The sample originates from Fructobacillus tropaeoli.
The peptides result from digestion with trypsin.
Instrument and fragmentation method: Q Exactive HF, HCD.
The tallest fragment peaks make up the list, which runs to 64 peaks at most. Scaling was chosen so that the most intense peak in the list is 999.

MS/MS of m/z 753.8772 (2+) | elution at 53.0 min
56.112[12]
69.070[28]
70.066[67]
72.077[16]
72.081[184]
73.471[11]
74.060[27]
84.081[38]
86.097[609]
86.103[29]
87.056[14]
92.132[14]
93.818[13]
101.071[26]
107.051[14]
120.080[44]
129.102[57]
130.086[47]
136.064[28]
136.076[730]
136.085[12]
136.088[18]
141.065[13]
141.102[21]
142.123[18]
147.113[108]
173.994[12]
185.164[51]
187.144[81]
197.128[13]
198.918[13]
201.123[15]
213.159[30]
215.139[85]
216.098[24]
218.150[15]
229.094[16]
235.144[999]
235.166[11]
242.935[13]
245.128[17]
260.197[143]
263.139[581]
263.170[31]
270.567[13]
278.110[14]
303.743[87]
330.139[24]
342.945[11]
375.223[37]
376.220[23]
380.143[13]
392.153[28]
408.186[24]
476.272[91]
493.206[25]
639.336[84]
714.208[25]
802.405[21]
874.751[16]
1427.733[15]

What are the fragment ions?
72.081 imm V, 74.060 imm T, 84.081 imm K-NH3, 86.097 imm L/I, 87.056 imm N, 129.102 y1-H2O, 130.086 y1-NH3, 136.076 imm Y, 147.113 y1, 185.164 VI-CO internal, 187.144 IT-CO internal, 197.128 IT-H2O internal, 213.159 VI internal, 215.139 IT internal, 216.098 TN internal, 229.094 NN internal, 235.144 a2, 245.128 b2-H2O, 260.197 y2, 263.139 b2, 330.139 TNN internal, 375.223 y3, 376.220 b3, 380.143 YTD internal, 392.153 NNY internal, 476.272 y4, 493.206 TNNY internal, 639.336 y5, 802.405 y6

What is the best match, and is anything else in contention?
YVITNNYYTDLK
Est. probability: 99%

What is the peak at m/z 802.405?
That peak, m/z 802.405, is y6: the last 6 residues (YYTDLK), charge 1+.

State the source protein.
Probable potassium transport system protein Kup (kup, A0A3F3H1F0), residues 593 to 604.